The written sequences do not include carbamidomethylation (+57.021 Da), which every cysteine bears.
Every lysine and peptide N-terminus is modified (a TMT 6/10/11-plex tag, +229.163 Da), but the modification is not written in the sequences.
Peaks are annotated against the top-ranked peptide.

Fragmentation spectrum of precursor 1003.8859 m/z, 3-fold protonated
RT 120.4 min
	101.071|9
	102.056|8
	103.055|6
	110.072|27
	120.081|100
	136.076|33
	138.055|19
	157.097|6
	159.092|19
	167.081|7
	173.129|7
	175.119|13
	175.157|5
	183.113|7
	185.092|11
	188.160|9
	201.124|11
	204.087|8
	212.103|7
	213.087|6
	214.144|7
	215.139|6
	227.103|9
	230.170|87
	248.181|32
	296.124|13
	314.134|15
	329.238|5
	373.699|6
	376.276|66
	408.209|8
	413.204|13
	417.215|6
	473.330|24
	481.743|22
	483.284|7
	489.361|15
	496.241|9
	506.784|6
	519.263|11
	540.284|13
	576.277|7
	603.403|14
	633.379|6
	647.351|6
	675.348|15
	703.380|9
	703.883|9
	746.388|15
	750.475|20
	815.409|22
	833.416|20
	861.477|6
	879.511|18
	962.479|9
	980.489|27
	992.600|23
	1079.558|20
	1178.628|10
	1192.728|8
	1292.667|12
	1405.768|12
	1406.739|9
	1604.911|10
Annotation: 102.056 immonium E, 120.081 immonium F, 157.097 internal-GV, 167.081 internal-PS-H2O, 173.129 internal-VT-CO, 183.113 internal-VT-H2O, 185.092 internal-PS, 201.124 internal-VT, 230.170 whole tag, 296.124 internal-PSE-H2O, 314.134 internal-PSE, 376.276 y1, 413.204 internal-PSEV, 489.361 y2, 519.263 b3, 576.277 b4, 603.403 y3, 675.348 b5, 746.388 b6, 750.475 y4, 815.409 b7-H2O, 833.416 b7, 879.511 y5, 962.479 b8-H2O, 980.489 b8, 992.600 y6, 1079.558 b9, 1178.628 b10, 1192.728 y8, 1292.667 b11, 1405.768 b12, 1604.911 y12
Putative peptide: SSDGVASFVVNLPSEVTVLEFNIK
ID confidence: 99%
Alternatives: none close
Modified residues: only the fixed ones | Monoisotopic mass: 3008.6476 Da | Precursor error: -3.9 ppm | Matched intensity: 63% | Protein match: Complement component 5 (C5, A0A0F6QMJ3) | Organism: Bos taurus | Measured neutral mass: 3008.636 Da

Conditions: The sample is from Bos taurus. Conditions of this sample: material: serum. The digest was prepared with trypsin. MS used: Q Exactive.